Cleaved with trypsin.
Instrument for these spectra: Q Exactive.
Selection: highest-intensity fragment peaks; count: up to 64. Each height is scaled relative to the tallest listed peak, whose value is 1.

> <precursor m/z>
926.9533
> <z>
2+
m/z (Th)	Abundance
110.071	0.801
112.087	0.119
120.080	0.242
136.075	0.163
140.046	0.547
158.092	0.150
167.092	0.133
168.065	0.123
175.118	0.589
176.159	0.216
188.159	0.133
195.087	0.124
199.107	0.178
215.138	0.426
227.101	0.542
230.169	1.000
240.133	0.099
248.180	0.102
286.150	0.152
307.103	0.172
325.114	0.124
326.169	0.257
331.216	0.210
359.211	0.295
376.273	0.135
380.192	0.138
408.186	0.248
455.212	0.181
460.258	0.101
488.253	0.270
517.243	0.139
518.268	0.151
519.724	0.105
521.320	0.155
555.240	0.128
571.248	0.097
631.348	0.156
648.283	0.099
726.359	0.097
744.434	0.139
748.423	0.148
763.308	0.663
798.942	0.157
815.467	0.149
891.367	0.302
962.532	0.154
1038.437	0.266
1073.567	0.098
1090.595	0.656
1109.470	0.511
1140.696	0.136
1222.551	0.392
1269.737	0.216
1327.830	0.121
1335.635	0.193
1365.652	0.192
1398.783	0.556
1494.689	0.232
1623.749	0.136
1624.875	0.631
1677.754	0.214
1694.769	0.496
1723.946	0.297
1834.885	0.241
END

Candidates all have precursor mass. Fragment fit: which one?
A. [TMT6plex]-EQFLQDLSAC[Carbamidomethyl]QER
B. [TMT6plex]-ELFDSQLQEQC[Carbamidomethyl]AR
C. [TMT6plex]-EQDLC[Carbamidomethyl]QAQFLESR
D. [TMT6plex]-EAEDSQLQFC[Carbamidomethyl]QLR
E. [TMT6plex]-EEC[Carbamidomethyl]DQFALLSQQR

Selected: E, [TMT6plex]-EEC[Carbamidomethyl]DQFALLSQQR.

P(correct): 0.99
Assignments:
immonium R-NH3: 112.087
immonium F: 120.080
y1-NH3: 158.092
y1: 175.118
whole tag: 230.169
y2-NH3: 286.150
a1: 331.216
b1: 359.211
a2: 460.258
b2: 488.253
y4: 518.268
y5: 631.348
b3: 648.283
y6: 744.434
b4: 763.308
y7: 815.467
b5: 891.367
y8: 962.532
b6: 1038.437
y9-NH3: 1073.567
y9: 1090.595
b7: 1109.470
b8: 1222.551
b9: 1335.635
y11: 1365.652
y12: 1494.689